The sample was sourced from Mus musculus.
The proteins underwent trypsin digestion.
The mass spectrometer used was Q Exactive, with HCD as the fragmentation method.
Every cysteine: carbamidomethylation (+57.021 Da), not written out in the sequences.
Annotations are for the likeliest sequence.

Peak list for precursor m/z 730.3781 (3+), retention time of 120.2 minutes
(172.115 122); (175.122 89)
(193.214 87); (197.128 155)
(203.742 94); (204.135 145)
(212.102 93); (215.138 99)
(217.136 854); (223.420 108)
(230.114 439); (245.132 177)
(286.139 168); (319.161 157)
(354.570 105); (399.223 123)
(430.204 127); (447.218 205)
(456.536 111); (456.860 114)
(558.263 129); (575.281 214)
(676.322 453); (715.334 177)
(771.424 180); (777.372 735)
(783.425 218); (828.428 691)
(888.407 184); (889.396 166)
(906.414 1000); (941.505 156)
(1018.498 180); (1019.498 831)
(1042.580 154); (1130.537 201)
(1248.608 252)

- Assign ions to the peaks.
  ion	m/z
y2	204.135
y3	319.161
y4	447.218
y5	575.281
y6	676.322
y7	777.372
y8	906.414
y9	1019.498
y11	1248.608
b2	245.132
b4	430.204
b7	715.334
b8	828.428
b9	941.505
y8-H2O	888.407
y8-NH3	889.396
y10-NH3	1130.537
a2	217.136
IT-H2O internal	197.128
TQ-H2O internal	212.102
IT internal	215.138
TQ internal	230.114
IDG internal	286.139
IDGL internal	399.223

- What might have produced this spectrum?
  MIGQIDGLITQLETTQQDGK 99%